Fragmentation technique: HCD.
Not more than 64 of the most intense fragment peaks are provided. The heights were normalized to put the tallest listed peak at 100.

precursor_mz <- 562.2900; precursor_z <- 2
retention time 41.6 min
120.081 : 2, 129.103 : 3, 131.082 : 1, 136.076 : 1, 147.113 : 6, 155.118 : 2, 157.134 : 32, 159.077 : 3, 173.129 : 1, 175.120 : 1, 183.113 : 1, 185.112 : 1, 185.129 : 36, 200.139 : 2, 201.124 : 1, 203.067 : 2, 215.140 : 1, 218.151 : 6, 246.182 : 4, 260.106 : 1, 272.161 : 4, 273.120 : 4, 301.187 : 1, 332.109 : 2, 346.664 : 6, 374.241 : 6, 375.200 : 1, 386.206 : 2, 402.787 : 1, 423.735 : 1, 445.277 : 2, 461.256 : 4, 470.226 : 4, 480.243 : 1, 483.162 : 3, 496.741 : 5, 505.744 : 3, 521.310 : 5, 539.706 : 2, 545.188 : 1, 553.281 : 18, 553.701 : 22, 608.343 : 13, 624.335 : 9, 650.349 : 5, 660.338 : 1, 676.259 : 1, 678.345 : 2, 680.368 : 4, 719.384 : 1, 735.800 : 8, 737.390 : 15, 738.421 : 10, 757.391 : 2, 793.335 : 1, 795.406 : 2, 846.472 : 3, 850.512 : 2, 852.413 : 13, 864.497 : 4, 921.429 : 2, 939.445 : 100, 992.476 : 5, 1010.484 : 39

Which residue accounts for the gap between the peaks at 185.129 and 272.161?
The step is 87.032; serine (S) has residue mass 87.032 and matches it.

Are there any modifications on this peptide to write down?
None to report.

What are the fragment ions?
147.113 y1 +K | 246.182 y2 +V | 374.241 y4 +GA | 521.310 y5 +F | 608.343 y6 +S | 737.390 y7 +E | 852.413 y8 +D | 939.445 y9 +S | 470.226 y9++ | 1010.484 y10 +A | 505.744 y10++ | 185.129 b2 +IA | 272.161 b3 +S | 129.103 y1-H2O | 921.429 y9-H2O | 992.476 y10-H2O | 496.741 y10-H2O++ | 157.134 a2 | 553.281 precursor-H2O++ | 131.082 int(AS-CO) | 159.077 int(AS) | 203.067 int(SD) | 332.109 int(SDE) | 120.081 imm F

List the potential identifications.
IASDESFGAVK
Confidence in the match: probable, 90%
Competing matches: none

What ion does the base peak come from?
The ion y9 accounts for m/z 939.445: the last 9 residues (SDESFGAVK), charge 1+.

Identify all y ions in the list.
y1, y2, y4, y5, y6, y7, y8, y9 and y10.

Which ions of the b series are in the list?
b2 and b3.

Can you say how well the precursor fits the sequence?
The error is +8.7 ppm, given a calculated m/z of 562.2851.